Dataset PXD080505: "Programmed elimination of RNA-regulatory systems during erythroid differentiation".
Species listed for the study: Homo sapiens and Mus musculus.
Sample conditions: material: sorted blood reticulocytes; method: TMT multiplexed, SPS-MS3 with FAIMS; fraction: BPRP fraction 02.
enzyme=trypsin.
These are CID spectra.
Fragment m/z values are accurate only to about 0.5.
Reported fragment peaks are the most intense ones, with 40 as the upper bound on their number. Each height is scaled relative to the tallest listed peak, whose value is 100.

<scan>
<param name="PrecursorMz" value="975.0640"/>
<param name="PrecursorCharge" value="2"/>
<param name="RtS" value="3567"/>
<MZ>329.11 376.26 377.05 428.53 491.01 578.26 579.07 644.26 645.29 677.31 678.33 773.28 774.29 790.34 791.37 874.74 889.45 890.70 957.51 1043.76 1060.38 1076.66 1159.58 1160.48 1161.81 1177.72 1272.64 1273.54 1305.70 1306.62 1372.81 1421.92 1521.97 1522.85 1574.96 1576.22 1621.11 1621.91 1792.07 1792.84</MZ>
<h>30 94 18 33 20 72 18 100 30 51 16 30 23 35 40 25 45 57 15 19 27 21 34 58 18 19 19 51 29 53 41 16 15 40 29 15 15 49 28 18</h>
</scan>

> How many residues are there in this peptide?
14 residues in total.

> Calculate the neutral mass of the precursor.
1948.113 Da, which is the difference m/z − 1.00728 multiplied by 2.

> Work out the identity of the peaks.
y1 (376.26), y3 (578.26), y4 (677.31), y5 (790.34), y6 (889.45), y10 (1305.70), b1 (329.11), b4 (644.26), b5 (773.28), b8 (1060.38), b9 (1159.58), b10 (1272.64), y3+i (579.07), b4+i (645.29), y4+i (678.33)

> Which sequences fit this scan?
(+229.16)-VVTDETSVVLVSDK(+229.16)
Reliability: near certain

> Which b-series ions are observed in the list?
b1, b4, b5, b8, b9 and b10.

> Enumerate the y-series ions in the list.
y1, y3, y4, y5, y6 and y10.